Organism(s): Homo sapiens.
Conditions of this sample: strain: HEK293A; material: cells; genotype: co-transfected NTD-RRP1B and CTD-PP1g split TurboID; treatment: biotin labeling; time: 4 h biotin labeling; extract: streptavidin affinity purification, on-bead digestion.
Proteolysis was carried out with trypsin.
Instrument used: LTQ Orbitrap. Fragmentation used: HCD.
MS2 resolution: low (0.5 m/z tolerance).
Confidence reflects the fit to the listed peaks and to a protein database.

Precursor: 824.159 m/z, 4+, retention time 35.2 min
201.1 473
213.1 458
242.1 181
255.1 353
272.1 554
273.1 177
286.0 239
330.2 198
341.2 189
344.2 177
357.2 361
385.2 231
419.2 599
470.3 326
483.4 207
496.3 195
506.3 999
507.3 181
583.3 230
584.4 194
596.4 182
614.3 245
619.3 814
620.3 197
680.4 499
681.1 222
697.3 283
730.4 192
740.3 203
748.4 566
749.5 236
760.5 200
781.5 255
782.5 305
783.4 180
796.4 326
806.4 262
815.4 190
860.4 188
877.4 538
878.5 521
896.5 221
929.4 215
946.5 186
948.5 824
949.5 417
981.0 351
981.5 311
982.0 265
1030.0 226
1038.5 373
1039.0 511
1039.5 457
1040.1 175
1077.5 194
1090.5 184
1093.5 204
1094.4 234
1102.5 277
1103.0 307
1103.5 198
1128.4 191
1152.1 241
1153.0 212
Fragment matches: 213.1 is b2, 242.1 is a3, 272.1 is y2, 385.2 is b4, 419.2 is y3, 506.3 is y4, 507.3 is y4 M+1, 619.3 is y5, 620.3 is y5 M+1, 697.3 is b7, 730.4 is y6-18, 748.4 is y6, 749.5 is y6 M+1, 877.4 is y7, 948.5 is y8, 949.5 is y8 M+1, 981.0 is y18^2+, 1038.5 is y19^2+, 1090.5 is b10, 1093.5 is y20-18^2+, 1103.0 is y20^2+, 1152.1 is y21^2+
Match: IVGDLAQFM(+15.99)VQN(+0.98)GLSRAEAEAQAEELSFPR (prob. 65%) or IVGDLAQFM(+15.99)VQNGLSRAEAEAQ(+0.98)AEELSFPR (prob. 20%)
The site of the modification is ambiguous.
Observed mass: 3292.607 Da